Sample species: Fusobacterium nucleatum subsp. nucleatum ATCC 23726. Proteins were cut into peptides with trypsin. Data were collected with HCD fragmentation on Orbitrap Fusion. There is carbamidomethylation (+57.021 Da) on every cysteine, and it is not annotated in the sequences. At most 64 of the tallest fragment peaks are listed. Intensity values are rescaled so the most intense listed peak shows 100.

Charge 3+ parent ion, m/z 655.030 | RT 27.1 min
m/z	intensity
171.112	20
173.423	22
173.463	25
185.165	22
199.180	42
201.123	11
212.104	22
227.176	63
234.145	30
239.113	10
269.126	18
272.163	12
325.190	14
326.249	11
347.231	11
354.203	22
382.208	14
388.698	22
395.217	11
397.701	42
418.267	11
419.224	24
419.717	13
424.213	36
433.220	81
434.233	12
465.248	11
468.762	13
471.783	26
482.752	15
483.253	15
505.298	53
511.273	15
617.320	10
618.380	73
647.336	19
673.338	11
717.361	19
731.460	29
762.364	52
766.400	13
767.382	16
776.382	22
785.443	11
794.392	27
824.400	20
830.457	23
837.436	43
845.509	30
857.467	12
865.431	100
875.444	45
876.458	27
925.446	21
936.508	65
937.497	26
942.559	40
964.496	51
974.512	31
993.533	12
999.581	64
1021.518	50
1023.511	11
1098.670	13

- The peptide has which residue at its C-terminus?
  That is lysine (K).

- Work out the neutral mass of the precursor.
  Evaluating 3 × (m/z − 1.00728) gives 1962.068 Da.

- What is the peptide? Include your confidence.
  THRPTGGSAVGPNIISALSK
Est. probability: 0.99

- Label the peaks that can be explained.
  {"171.112": "internal AV", "199.180": "internal II-28", "201.123": "y4-17(2+)", "212.104": "internal PN", "227.176": "internal II", "234.145": "y2", "239.113": "b2", "269.126": "internal GPN", "272.163": "internal ISA", "347.231": "y3", "382.208": "internal GPNI", "388.698": "b8-18(2+)", "395.217": "b3", "397.701": "b8(2+)", "418.267": "y4", "424.213": "b9-18(2+)", "433.220": "b9(2+)", "471.783": "y9(2+)", "482.752": "b10(2+)", "483.253": "b10(2+) M+1", "505.298": "y5", "618.380": "y6", "731.460": "y7", "766.400": "a8", "776.382": "b8-18", "794.392": "b8", "837.436": "a9", "845.509": "y8", "865.431": "b9", "936.508": "a10", "942.559": "y9", "964.496": "b10", "999.581": "y10", "1021.518": "b11", "1098.670": "y11"}

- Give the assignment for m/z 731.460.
  The ion at m/z 731.460 is y7, corresponding to the last 7 residues (IISALSK), charge 1+.

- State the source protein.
  Urocanate reductase (HMPREF0397_1462, D5RE27), residues 251 to 270.

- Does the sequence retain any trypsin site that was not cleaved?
  Zero.